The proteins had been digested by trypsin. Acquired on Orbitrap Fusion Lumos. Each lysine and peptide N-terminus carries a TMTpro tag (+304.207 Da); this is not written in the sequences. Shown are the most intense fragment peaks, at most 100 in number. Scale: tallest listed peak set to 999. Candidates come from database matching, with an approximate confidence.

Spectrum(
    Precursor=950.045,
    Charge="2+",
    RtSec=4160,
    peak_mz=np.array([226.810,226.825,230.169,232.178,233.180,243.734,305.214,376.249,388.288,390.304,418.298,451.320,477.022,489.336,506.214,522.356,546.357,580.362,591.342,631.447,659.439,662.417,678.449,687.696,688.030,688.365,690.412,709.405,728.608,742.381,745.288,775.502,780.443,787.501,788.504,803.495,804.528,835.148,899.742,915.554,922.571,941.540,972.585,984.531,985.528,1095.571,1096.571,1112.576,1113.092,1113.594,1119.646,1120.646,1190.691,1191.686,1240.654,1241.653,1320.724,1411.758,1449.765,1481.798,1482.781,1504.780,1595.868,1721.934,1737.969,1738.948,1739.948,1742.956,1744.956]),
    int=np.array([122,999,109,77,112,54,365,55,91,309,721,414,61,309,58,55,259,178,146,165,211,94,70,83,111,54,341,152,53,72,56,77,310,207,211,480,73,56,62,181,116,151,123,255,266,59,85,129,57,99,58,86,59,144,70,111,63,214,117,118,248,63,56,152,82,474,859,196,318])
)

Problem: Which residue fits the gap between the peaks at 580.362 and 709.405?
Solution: Between the peaks lies a gap of 129.043, matching glutamate (E), for which the residue mass is 129.043.

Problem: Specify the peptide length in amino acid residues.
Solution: 12 residues long.

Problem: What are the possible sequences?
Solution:
* IAGLQQGFAEEK - 99%

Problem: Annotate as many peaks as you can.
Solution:
305.214	cleaved tag
390.304	a1
418.298	b1
451.320	y1
489.336	b2
546.357	b3
580.362	y2
631.447	a4
659.439	b4
709.405	y3
780.443	y4
787.501	b5
788.504	b5 isotope
915.554	b6
941.540	prec-NH3^2+
972.585	b7
984.531	y6
985.528	y6 isotope
1095.571	y7-NH3
1119.646	b8
1190.691	b9
1240.654	y8
1481.798	y11

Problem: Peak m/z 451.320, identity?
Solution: That peak, m/z 451.320, is y1: the last residue (K), charge 1+.